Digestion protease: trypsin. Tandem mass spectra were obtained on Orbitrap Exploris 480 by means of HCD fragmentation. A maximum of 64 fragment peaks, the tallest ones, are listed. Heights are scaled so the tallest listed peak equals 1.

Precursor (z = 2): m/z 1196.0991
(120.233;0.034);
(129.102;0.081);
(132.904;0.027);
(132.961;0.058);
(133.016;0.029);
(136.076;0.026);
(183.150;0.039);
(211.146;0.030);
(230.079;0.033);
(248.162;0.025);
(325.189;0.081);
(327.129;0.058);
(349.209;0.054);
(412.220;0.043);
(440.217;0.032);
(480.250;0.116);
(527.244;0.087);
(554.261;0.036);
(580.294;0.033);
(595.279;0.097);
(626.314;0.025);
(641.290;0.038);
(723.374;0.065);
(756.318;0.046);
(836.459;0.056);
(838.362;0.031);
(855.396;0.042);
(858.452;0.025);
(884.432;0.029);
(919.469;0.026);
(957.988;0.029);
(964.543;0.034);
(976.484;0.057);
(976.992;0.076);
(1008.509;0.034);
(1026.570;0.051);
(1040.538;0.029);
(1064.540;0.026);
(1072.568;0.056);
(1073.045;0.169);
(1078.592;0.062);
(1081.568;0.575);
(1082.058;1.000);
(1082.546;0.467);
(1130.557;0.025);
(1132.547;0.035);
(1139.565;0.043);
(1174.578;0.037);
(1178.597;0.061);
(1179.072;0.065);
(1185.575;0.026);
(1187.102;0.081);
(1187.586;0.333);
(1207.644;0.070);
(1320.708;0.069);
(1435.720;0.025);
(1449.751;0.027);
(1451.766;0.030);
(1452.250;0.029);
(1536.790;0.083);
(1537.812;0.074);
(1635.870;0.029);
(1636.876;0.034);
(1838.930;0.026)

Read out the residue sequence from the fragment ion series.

The precursor sits at m/z 1196.0991 with charge 2+, so the neutral mass is 2390.184 Da.

y series, read from the C-terminus, beginning at water plus a proton (19.018):
y2 248.162: +229.144 = a gap (could be K + T, in either order)
y3 349.209: +101.047 = T
y4 480.250: +131.041 = M
y5 595.279: +115.029 = D
y6 723.374: +128.095 = K
y7 836.459: +113.085 = L/I
y8 964.543: +128.084 = K
y9 1078.592: +114.049 = N
y10 1207.644: +129.052 = E
y11 1320.708: +113.064 = L/I
y12 1449.751: +129.043 = E
y13 1536.790: +87.039 = S
y14 1635.870: +99.080 = V
Taking the last y ion from MH+ leaves 755.32 = an unread stretch

From a start of one proton (1.007), the b ions read from the N-terminal end:
b2 230.079: +229.072 = a gap (could be D + N, in either order)
b3 327.129: +97.050 = P
b4 440.217: +113.088 = L/I
b5 554.261: +114.044 = N
b6 641.290: +87.029 = S
b7 756.318: +115.028 = D
b8 855.396: +99.078 = V

These singly charged ions give only part of the sequence: {229.072}PLNSDVSELENKLKDMT{229.144}. Mass does not tell L from I, so L stands for either.

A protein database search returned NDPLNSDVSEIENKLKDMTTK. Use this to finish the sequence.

- ND: calculated 229.070, observed 229.072
- TK: calculated 229.143, observed 229.144
The whole peptide comes to 2390.164 Da, against 2390.184 measured.

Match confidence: 99%
Matched peaks: 129.102: y1-H2O; 183.150: int. PL-CO; 211.146: int. PL; 230.079: b2; 248.162: y2; 325.189: int. PLN; 327.129: b3; 349.209: y3; 412.220: a4; 440.217: b4; 480.250: y4; 554.261: b5; 595.279: y5; 626.314: int. PLNSDV; 641.290: b6; 723.374: y6; 756.318: b7; 836.459: y7; 838.362: b8-NH3; 855.396: b8; 919.469: y16^2; 964.543: y8; 976.484: y17^2; 976.992: y17^2 isotope; 1072.568: y19-H2O^2; 1073.045: y19-NH3^2; 1078.592: y9; 1081.568: y19^2; 1130.557: y20-NH3^2; 1187.102: prec-H2O^2; 1187.586: prec-NH3^2; 1207.644: y10; 1320.708: y11; 1449.751: y12; 1536.790: y13; 1635.870: y14; 1636.876: y14 isotope